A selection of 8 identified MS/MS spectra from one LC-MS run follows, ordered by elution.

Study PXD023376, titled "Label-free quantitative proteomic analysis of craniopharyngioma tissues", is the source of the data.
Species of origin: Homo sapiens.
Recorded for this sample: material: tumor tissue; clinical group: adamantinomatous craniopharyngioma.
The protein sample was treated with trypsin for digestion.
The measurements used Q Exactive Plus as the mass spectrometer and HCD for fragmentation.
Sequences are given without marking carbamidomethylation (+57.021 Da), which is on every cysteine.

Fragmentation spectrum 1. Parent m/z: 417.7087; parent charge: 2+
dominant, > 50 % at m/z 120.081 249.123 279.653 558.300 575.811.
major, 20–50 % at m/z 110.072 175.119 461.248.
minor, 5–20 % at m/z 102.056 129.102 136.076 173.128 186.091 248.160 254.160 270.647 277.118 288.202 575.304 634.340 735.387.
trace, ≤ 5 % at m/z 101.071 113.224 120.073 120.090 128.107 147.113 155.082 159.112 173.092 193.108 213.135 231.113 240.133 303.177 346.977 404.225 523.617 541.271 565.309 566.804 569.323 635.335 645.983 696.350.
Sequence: FEPGTQR [almost certain, 99%]
Mods: none | Precursor mass error: -0.4 ppm | Backbone bonds with an ion: 5 of 6 | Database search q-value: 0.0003 | Order not fixed by the main ion series: F1-E2
Annotated peaks:
m/z 175.119: y1
m/z 303.177: y2
m/z 404.225: y3
m/z 461.248: y4
m/z 558.300: y5
m/z 279.653: y5(2+)
m/z 277.118: b2
m/z 541.271: y5-NH3
m/z 270.647: y5-H2O(2+)
m/z 249.123: a2
m/z 155.082: int PG
m/z 101.071: immonium Q
m/z 102.056: immonium E
m/z 120.081: immonium F

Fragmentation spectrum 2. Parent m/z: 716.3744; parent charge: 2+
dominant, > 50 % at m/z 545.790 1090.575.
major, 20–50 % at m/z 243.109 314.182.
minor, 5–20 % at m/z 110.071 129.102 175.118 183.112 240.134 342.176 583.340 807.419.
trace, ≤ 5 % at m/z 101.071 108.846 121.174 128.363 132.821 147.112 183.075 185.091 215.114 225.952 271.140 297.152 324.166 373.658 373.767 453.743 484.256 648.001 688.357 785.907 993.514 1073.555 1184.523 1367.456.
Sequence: GAGGVPSVSHVTHAR [almost certain, 99%]
Mods: none | Precursor mass error: -2.5 ppm | Backbone bonds with an ion: 7 of 14 | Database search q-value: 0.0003 | Order not fixed by the main ion series: G1-G4, S9-V11, T12-A14
Annotated peaks:
m/z 175.118: y1
m/z 484.256: y4
m/z 807.419: y7
m/z 453.743: y8(2+)
m/z 993.514: y9
m/z 1090.575: y10
m/z 545.790: y10(2+)
m/z 243.109: b4
m/z 342.176: b5
m/z 1073.555: y10-NH3
m/z 324.166: b5-H2O
m/z 101.071: a2
m/z 215.114: a4
m/z 314.182: a5
m/z 185.091: int PS
m/z 110.071: immonium H

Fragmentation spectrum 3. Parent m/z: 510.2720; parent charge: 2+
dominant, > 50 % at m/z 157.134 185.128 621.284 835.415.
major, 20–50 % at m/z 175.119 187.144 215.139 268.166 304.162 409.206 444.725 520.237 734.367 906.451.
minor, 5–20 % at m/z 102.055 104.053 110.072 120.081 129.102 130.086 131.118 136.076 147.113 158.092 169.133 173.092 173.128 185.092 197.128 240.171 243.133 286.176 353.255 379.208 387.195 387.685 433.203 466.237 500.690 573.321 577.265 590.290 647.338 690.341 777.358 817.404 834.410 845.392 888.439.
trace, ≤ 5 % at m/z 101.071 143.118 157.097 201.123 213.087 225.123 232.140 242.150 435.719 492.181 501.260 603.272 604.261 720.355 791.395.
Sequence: IATLTSEER [almost certain, 99%]
Mods: none | Precursor mass error: -0.0 ppm | Backbone bonds with an ion: 8 of 8 | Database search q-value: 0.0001 | Order not fixed by the main ion series: none
Annotated peaks:
m/z 175.119: y1
m/z 304.162: y2
m/z 433.203: y3
m/z 520.237: y4
m/z 621.284: y5
m/z 734.367: y6
m/z 835.415: y7
m/z 906.451: y8
m/z 185.128: b2
m/z 286.176: b3
m/z 158.092: y1-NH3
m/z 603.272: y5-H2O
m/z 604.261: y5-NH3
m/z 817.404: y7-H2O
m/z 409.206: y7-H2O(2+)
m/z 888.439: y8-H2O
m/z 444.725: y8-H2O(2+)
m/z 268.166: b3-H2O
m/z 157.134: a2
m/z 173.092: int AT
m/z 187.144: int TL-CO
m/z 197.128: int TL-H2O
m/z 215.139: int TL
m/z 102.055: immonium E

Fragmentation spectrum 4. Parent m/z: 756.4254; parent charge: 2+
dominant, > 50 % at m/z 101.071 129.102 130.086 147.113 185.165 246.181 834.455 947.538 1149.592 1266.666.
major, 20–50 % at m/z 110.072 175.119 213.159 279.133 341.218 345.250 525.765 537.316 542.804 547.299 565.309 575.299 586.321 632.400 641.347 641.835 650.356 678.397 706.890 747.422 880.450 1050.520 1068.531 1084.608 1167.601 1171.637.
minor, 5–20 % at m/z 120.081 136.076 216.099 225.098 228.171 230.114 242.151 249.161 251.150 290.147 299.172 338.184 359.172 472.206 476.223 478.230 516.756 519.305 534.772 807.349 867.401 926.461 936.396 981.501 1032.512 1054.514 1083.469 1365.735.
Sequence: VLQSHISDTSVVVK [almost certain, 99%]
Mods: none | Precursor mass error: +0.5 ppm | Backbone bonds with an ion: 13 of 13 | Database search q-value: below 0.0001 | Order not fixed by the main ion series: none
Annotated peaks:
m/z 147.113: y1
m/z 246.181: y2
m/z 345.250: y3
m/z 632.400: y6
m/z 747.422: y7
m/z 834.455: y8
m/z 947.538: y9
m/z 1084.608: y10
m/z 542.804: y10(2+)
m/z 1171.637: y11
m/z 586.321: y11(2+)
m/z 650.356: y12(2+)
m/z 706.890: y13(2+)
m/z 213.159: b2
m/z 341.218: b3
m/z 565.309: b5
m/z 678.397: b6
m/z 880.450: b8
m/z 981.501: b9
m/z 1068.531: b10
m/z 534.772: b10(2+)
m/z 1167.601: b11
m/z 1266.666: b12
m/z 1365.735: b13
m/z 129.102: y1-H2O
m/z 130.086: y1-NH3
m/z 228.171: y2-H2O
m/z 641.347: y12-H2O(2+)
m/z 641.835: y12-NH3(2+)
m/z 547.299: b5-H2O
m/z 1050.520: b10-H2O
m/z 525.765: b10-H2O(2+)
m/z 1149.592: b11-H2O
m/z 575.299: b11-H2O(2+)
m/z 185.165: a2
m/z 537.316: a5
m/z 216.099: int QS
m/z 225.098: int SH
m/z 242.151: int LQ
m/z 251.150: int HI
m/z 338.184: int SHI
m/z 101.071: immonium Q
m/z 110.072: immonium H

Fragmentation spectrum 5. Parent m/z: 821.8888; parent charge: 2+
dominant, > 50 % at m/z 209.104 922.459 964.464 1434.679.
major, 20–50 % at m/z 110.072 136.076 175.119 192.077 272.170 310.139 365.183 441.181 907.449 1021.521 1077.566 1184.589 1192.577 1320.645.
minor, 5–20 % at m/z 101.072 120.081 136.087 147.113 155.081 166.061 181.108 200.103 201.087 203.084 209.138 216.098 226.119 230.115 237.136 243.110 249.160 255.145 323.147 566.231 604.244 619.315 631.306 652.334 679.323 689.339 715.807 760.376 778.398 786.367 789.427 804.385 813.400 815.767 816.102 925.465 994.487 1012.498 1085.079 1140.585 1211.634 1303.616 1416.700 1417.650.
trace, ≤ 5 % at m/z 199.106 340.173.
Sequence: AHNQDLGFAGSCLPR [almost certain, 99%]
Mods: only the fixed ones | Precursor mass error: -3.1 ppm | Backbone bonds with an ion: 11 of 14 | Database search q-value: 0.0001 | Order not fixed by the main ion series: G10-L13
Annotated peaks:
m/z 175.119: y1
m/z 272.170: y2
m/z 689.339: y6
m/z 760.376: y7
m/z 907.449: y8
m/z 964.464: y9
m/z 1192.577: y11
m/z 1320.645: y12
m/z 1434.679: y13
m/z 786.367: y14(2+)
m/z 209.104: b2
m/z 323.147: b3
m/z 566.231: b5
m/z 679.323: b6
m/z 255.145: y2-NH3
m/z 1303.616: y12-NH3
m/z 1417.650: y13-NH3
m/z 181.108: a2
m/z 216.098: int AGS
m/z 243.110: int NQ
m/z 101.072: immonium Q
m/z 110.072: immonium H
m/z 120.081: immonium F

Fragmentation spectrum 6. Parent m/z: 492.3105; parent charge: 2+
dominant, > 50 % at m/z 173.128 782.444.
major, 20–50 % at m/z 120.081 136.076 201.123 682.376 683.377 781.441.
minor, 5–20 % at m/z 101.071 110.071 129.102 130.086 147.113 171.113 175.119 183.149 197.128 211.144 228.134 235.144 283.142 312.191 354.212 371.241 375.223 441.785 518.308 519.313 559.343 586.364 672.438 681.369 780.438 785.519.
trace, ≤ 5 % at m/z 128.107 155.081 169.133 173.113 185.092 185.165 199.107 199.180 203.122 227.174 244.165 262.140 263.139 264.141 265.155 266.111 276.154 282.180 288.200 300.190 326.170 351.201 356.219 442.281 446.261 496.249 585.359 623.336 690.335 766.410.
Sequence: TPLILAVEK [highly likely, 90%]
Mods: none | Precursor mass error: +0.2 ppm | Backbone bonds with an ion: 8 of 8 | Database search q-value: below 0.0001 | Order not fixed by the main ion series: none
Annotated peaks:
m/z 147.113: y1
m/z 276.154: y2
m/z 375.223: y3
m/z 446.261: y4
m/z 559.343: y5
m/z 785.519: y7
m/z 441.785: y8(2+)
m/z 199.107: b2
m/z 312.191: b3
m/z 129.102: y1-H2O
m/z 130.086: y1-NH3
m/z 171.113: a2

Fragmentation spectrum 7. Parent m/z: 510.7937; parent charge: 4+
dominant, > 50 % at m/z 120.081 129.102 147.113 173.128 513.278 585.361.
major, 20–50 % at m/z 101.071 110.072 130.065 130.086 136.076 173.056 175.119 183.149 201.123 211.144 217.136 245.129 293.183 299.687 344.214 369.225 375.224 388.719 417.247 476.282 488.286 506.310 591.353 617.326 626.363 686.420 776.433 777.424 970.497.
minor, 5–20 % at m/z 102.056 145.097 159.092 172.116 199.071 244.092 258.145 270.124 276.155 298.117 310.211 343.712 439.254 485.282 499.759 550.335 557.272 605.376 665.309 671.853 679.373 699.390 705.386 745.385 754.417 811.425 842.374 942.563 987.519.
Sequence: LRNELQTDKPFIPLVEK [almost certain, 99%]
Mods: none | Precursor mass error: +2.0 ppm | Backbone bonds with an ion: 10 of 16 | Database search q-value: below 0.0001 | Order not fixed by the main ion series: L1-E4, T7-D8, P10-F11, P13-L14
Annotated peaks:
m/z 147.113: y1
m/z 276.155: y2
m/z 375.224: y3
m/z 585.361: y5
m/z 293.183: y5(2+)
m/z 942.563: y8
m/z 513.278: b4
m/z 626.363: b5
m/z 754.417: b6
m/z 970.497: b8
m/z 671.853: b11(2+)
m/z 129.102: y1-H2O
m/z 130.086: y1-NH3
m/z 258.145: y2-H2O
m/z 699.390: y12-NH3(2+)
m/z 485.282: a4
m/z 310.211: int PLV
m/z 439.254: int PLVE
m/z 101.071: immonium Q
m/z 102.056: immonium E
m/z 120.081: immonium F

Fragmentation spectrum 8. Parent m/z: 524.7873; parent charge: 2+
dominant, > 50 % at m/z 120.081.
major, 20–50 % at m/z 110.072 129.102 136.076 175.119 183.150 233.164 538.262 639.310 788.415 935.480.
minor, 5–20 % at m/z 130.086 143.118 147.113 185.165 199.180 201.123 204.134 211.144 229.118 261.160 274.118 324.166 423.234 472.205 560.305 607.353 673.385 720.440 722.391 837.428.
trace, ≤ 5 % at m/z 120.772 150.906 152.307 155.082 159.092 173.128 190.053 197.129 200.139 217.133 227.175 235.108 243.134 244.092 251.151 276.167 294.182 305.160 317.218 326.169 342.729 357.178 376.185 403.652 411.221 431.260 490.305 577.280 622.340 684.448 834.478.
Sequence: IFDLENLGK [almost certain, 99%]
Mods: none | Precursor mass error: -0.0 ppm | Backbone bonds with an ion: 8 of 8 | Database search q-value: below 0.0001 | Order not fixed by the main ion series: none
Annotated peaks:
m/z 147.113: y1
m/z 204.134: y2
m/z 317.218: y3
m/z 431.260: y4
m/z 560.305: y5
m/z 673.385: y6
m/z 788.415: y7
m/z 935.480: y8
m/z 261.160: b2
m/z 376.185: b3
m/z 129.102: y1-H2O
m/z 130.086: y1-NH3
m/z 233.164: a2
m/z 201.123: int DL-CO
m/z 229.118: int DL
m/z 243.134: int LE
m/z 244.092: int EN
m/z 357.178: int LEN
m/z 472.205: int DLEN
m/z 120.081: immonium F
Looks chimeric with: VSHLLGINVTDFTR, 3+, precursor 524.62. Ions: y1 175.119, y2 276.167, b3 324.166, y3 423.234, y4 538.262, b6 607.353, y5 639.310, b7 720.440, b8 834.478